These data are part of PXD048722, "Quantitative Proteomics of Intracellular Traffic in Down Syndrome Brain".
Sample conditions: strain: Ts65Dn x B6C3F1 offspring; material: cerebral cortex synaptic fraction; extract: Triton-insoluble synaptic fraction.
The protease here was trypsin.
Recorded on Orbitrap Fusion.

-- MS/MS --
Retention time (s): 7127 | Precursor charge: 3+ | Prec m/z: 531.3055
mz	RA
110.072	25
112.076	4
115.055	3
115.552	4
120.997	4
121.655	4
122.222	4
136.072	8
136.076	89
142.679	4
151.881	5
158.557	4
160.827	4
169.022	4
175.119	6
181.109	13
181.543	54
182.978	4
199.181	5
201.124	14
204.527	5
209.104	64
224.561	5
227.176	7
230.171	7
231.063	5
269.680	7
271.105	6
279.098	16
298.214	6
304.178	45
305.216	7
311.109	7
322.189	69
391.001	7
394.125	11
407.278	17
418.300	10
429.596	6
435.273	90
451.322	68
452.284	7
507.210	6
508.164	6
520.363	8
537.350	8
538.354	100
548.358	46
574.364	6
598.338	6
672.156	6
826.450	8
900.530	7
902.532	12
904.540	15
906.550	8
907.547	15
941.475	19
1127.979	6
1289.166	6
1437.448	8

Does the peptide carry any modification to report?
Yes, record a TMTpro tag on K11.

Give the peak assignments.
* 451.322 = y1 +K(+304.21)
* 538.354 = y2 +S
* 269.680 = y2^2+
* 209.104 = b2 +HA
* 322.189 = b3 +L
* 435.273 = b4 +I
* 548.358 = b5 +I
* 826.450 = b7 +YD
* 941.475 = b8 +D
* 304.178 = b3-18
* 181.109 = a2
* 407.278 = a4
* 520.363 = a5
* 199.181 = internal LI-28
* 201.124 = internal LS
* 227.176 = internal LI
* 231.063 = internal DD
* 279.098 = internal YD
* 298.214 = internal ALI
* 394.125 = internal YDD
* 507.210 = internal IYDD
* 110.072 = immonium H
* 136.076 = immonium Y
* 305.216 = tag ion

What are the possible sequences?
#1 HALIIYDDLSK(+304.21) (prob. 0.99)

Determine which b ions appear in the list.
b2, b3, b4, b5, b7 and b8.